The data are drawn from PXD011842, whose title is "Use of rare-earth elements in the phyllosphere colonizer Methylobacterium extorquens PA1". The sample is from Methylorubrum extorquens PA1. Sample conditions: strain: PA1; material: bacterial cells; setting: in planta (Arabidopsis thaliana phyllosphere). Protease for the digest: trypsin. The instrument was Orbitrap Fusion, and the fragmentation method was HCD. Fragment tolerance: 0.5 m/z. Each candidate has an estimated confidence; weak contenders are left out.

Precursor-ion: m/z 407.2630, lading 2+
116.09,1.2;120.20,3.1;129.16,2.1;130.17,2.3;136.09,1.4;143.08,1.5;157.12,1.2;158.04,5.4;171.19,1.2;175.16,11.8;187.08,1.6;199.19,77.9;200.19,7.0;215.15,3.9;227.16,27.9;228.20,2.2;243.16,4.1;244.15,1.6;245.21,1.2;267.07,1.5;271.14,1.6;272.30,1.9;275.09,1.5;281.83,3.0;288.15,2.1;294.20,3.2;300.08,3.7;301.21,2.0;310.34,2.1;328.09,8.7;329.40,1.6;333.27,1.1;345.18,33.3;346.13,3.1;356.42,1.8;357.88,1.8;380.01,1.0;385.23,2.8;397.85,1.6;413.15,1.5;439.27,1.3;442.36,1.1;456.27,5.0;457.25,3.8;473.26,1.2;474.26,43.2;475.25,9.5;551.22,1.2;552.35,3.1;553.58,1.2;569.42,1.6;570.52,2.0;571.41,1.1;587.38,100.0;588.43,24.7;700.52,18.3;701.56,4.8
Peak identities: 175.16: y1+ +R; 288.15: y2+ +I; 345.18: y3+ +G; 474.26: y4+ +E; 587.38: y5+ +I; 294.20: y5++; 700.52: y6+ +L; 227.16: b2+ +LL; 158.04: y1-NH3+; 328.09: y3-NH3+; 456.27: y4-H2O+; 199.19: a2+; 475.25: y4+ iso1; 588.43: y5+ iso1; 701.56: y6+ iso1
Possible peptides:
1) LLIEGIR	uncertain
2) LILEGLR	uncertain
Leucine and isoleucine cannot be told apart here.
Observed mass: 812.511 Da